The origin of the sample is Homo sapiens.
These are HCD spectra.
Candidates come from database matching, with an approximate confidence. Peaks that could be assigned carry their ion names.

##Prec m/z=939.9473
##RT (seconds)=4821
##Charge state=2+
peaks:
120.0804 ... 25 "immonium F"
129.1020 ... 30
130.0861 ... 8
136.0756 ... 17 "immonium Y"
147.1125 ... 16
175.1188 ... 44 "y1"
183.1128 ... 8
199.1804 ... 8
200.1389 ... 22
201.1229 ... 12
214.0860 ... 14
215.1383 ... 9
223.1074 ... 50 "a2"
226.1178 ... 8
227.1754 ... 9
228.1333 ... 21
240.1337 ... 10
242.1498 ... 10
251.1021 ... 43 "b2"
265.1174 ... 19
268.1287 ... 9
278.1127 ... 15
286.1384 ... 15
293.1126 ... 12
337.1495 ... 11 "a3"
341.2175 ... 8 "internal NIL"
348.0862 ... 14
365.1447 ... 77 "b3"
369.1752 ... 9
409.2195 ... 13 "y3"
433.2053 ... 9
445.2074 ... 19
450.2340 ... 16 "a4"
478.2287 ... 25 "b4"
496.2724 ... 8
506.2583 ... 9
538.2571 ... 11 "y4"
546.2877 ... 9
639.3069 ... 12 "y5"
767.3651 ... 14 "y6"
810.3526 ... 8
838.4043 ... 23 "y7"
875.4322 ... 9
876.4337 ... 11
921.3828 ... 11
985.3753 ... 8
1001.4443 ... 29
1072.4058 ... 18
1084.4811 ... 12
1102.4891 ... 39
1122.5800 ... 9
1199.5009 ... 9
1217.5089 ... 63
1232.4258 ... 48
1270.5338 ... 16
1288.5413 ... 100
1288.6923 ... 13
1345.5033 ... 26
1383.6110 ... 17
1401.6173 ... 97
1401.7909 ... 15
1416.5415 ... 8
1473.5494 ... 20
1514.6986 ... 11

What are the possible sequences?
SYNILADTYAQTEFSR (99%)

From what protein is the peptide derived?
2',5'-phosphodiesterase 12 (PDE12, Q6L8Q7), residues 299 to 314.